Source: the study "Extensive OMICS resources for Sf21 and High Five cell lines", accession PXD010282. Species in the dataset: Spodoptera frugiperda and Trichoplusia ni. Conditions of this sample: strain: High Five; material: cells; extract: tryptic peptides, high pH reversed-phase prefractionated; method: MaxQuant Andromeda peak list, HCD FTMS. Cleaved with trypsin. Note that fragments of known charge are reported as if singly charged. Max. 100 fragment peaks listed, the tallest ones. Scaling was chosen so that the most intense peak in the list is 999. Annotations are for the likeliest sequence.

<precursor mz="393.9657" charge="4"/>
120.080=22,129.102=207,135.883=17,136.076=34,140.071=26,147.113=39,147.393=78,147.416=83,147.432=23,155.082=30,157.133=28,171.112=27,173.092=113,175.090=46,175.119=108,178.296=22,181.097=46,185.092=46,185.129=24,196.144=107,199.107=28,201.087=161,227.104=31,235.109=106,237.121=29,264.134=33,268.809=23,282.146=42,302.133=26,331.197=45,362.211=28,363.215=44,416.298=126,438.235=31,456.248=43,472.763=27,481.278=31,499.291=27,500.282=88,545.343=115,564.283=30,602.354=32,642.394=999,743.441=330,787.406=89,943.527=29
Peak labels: 171.112 -> internal-PT-28 | 173.092 -> internal-AE-28 | 175.119 -> y1 | 181.097 -> internal-PT-18 | 199.107 -> internal-PT | 201.087 -> internal-AE | 227.104 -> internal-PE | 302.133 -> internal-AET | 363.215 -> y6-18^2 | 416.298 -> y3 | 481.278 -> b5-18 | 499.291 -> b5 | 545.343 -> y4 | 642.394 -> y5 | 743.441 -> y6 | 943.527 -> y8
Suggested sequence: AKPTTMAETPELKR (confidence 0.99)
Calculated monoisotopic mass: 1571.8341 Da; Error: -0.3 ppm; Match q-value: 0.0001; Protein's organism: Trichoplusia ni; Neutral mass: 1571.834 Da; Stretches of unproven order: A1-T5, A7-E8, L12-K13